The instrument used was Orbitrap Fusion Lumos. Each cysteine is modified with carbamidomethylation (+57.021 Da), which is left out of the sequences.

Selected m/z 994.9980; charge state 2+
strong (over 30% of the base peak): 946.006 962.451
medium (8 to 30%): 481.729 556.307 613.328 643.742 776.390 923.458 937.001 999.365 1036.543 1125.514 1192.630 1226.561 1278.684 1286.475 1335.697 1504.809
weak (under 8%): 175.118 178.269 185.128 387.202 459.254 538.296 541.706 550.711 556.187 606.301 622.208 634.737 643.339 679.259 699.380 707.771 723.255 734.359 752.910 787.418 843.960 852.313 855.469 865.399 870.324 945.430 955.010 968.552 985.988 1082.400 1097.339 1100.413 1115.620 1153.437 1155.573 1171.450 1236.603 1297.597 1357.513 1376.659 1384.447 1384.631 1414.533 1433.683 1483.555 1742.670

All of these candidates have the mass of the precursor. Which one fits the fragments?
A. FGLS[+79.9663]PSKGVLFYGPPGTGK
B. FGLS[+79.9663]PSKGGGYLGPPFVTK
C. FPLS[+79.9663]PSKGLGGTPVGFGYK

Option A.

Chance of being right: 0.99
Peak identities:
* 459.254 = y5
* 556.307 = y6 +P
* 613.328 = y7 +G
* 776.390 = y8 +Y
* 923.458 = y9 +F
* 1036.543 = y10 +L
* 1192.630 = y12 +GV
* 1504.809 = y15 +PSK
* 752.910 = y15^2
* 1376.659 = b12
* 1433.683 = b13 +G
* 538.296 = y6-18
* 787.418 = y16-98^2
* 843.960 = y17-98^2
* 387.202 = b4-98
* 699.380 = b7-98
* 855.469 = b9-98
* 968.552 = b10-98
* 1115.620 = b11-98
* 1278.684 = b12-98
* 1335.697 = b13-98
* 946.006 = prec-98^2
* 985.988 = prec-18^2